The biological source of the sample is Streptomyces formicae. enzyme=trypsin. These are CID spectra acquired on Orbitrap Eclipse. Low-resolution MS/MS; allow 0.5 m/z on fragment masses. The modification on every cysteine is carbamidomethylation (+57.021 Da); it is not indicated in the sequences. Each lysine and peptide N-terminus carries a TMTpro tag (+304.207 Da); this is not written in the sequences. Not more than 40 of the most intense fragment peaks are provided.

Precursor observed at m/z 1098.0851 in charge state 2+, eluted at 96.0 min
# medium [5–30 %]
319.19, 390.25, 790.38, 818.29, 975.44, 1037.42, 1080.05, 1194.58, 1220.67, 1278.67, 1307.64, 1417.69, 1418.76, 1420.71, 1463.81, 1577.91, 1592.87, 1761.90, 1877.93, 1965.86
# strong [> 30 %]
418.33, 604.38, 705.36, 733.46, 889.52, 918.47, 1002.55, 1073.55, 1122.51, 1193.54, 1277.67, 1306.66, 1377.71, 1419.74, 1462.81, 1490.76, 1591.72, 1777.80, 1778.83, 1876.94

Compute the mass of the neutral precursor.
2194.156 Da, from (m/z − 1.00728) × 2.

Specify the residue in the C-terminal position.
Arginine, symbol R.

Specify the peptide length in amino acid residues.
Length: 19 residues.

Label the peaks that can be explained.
y3 +SGR	319.19
y7	705.36
y8 +L	818.29
y9 +A	889.52
y10 +I	1002.55
y11 +A	1073.55
y12 +F	1220.67
y13 +G	1277.67
y15 +GQ	1462.81
y16 +E	1591.72
y18 +GE	1777.80
b1 +I	418.33
b3 +GE	604.38
b4 +E	733.46
b5 +G	790.38
b6 +Q	918.47
b7 +G	975.44
b8 +F	1122.51
b9 +A	1193.54
b10 +I	1306.66
b11 +A	1377.71
b12 +L	1490.76
b13 +S	1577.91
b15 +AL	1761.90
b16 +D	1876.94
a1	390.25
b9 isotope	1194.58
y13 isotope	1278.67
b10 isotope	1307.64
y15 isotope	1463.81
y16 isotope	1592.87
y18 isotope	1778.83
b16 isotope	1877.93

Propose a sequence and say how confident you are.
IGEEGQGFAIALSALDSGR
Probability: 99%
Other possibilities: n/a

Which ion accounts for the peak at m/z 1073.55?
The signal at m/z 1073.55 is annotated y11: the last 11 residues (AIALSALDSGR), charge 1+.